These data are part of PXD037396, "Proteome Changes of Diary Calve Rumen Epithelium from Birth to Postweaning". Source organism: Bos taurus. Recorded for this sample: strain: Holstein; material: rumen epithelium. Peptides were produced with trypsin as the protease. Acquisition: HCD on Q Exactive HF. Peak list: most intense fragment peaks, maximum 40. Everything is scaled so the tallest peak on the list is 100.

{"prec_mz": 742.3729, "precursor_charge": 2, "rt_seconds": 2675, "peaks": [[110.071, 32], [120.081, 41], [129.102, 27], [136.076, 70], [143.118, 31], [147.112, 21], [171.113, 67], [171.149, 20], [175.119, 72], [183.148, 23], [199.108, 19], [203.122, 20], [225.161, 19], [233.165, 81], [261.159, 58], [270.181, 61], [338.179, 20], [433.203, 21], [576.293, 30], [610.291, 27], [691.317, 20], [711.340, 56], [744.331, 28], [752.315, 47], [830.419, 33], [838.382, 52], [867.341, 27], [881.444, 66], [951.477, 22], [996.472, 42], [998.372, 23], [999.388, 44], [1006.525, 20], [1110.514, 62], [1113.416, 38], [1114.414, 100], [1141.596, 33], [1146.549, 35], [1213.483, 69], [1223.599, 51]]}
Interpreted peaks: y1 175.119 | y6 610.291 | y7 711.340 | y9 881.444 | y10 996.472 | y11 1110.514 | y12 1223.599 | b2 261.159 | a2 233.165 | Imm-F 120.081 | Imm-Y 136.076
Putative peptide: FLLNDGLTAGYGSR
Estimated confidence: 90%
Could also be: none close
Molecular formula: C66H102N18O21; Theoretical neutral mass: 1482.7467 Da; Mass error: -10.4 ppm; Intensity explained: 38%; Bonds covered: 7 of 13; Source protein: Calcium-activated chloride channel regulator 2 (CLCA2, A0A3Q1LZW2); Precursor neutral mass: 1482.731 Da; Residues whose order the peaks leave open: F1-L2, G6-L7, A9-S13
Probable co-eluting peptide: GLVVDMDGFDEER, charge 2, m/z 741.33; its peaks: b2 171.113 | b3 270.181 | y3 433.203 | y6 752.315 | y7 867.341 | y9 1113.416